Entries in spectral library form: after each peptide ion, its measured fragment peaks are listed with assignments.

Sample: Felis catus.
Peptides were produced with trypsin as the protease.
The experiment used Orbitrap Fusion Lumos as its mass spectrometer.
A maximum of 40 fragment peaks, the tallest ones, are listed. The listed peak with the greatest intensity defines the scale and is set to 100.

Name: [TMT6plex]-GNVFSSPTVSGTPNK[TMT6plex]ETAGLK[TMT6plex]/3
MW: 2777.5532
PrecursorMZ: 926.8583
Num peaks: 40
230.169 78 intact tag
313.676 25
376.275 38 y1
401.234 57 b2
458.256 54
472.310 28 a3
500.302 56 b3
602.884 27 y7(2+)
617.414 26 y4
619.374 25 a4
621.277 28
626.343 100
647.369 49 b4
698.402 32 int. PNK[TMT6plex]E
708.434 80 y9(2+)
708.935 93 y9(2+) 13C
718.467 29 y5
734.404 54 b5
739.429 82
787.467 29 y11(2+)
821.433 57 b6
838.494 66
880.514 25 y13(2+)
912.177 30
920.847 22 precursor-H2O(3+)
953.043 26
979.571 28 y15(2+)
980.069 42 y15(2+) 13C
1019.532 35 b8
1031.051 36 b16(2+)
1037.449 25
1067.109 23
1118.607 28 b9
1145.602 25 b19(2+)
1148.550 32
1302.712 31
1310.714 26
1311.216 57
1363.706 27 b12
1377.641 21
P(correct): 99%